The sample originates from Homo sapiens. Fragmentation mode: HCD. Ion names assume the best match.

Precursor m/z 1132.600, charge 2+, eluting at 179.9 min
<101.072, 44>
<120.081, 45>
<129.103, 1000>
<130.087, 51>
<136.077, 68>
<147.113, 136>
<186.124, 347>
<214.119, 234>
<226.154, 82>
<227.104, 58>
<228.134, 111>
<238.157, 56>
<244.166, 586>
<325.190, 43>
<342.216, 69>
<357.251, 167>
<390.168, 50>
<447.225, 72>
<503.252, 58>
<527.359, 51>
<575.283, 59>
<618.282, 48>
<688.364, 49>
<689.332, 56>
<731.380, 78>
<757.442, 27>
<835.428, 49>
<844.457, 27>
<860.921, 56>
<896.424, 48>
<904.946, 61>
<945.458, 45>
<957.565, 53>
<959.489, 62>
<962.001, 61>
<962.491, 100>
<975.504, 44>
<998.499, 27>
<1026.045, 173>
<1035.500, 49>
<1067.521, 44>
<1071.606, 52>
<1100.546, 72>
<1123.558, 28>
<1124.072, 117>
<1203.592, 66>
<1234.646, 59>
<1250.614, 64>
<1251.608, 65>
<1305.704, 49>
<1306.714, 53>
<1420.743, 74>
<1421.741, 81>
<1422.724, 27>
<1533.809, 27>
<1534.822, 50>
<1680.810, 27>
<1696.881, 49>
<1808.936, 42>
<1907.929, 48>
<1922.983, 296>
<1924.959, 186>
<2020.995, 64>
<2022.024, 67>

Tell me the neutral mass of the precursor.
2263.185 Da; that is (m/z − 1.00728) times 2.

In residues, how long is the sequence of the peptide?
It has 20 residues.

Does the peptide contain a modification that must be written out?
The answer is no.

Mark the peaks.
147.11 is y1, 244.17 is y2, 357.25 is y3, 527.36 is y5, 757.44 is y7, 957.57 is y9, 1071.61 is y10, 1234.65 is y11, 1305.70 is y12, 1420.74 is y13, 1533.81 is y14, 1696.88 is y15, 1922.98 is y17, 962.00 is y17(2+), 1026.05 is y18(2+), 214.12 is b2, 342.22 is b3, 731.38 is b6, 844.46 is b7, 959.49 is b8, 904.95 is b16(2+), 1907.93 is b17, 2021.00 is b18, 129.10 is y1-18, 130.09 is y1-17, 226.15 is y2-18, 325.19 is b3-17, 689.33 is b12-17(2+), 860.92 is b15-17(2+), 896.42 is b16-17(2+), 945.46 is b17-18(2+), 186.12 is a2, 1124.07 is precursor-17(2+), 227.10 is PE internal, 390.17 is PEY internal, 503.25 is PEYL internal, 618.28 is PEYLD internal, 136.08 is immonium Y, 1306.71 is y12 isotope, 1421.74 is y13 isotope, 1534.82 is y14 isotope

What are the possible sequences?
NVKPEYLDAYNSLTEAVLPK, high

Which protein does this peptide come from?
Protein NipSnap homolog 1 (NIPSNAP1, Q9BPW8), residues 78 to 97.

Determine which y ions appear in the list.
y1, y2, y3, y5, y7, y9, y10, y11, y12, y13, y14, y15, y17 and y18.

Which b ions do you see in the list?
b2, b3, b6, b7, b8, b16, b17 and b18.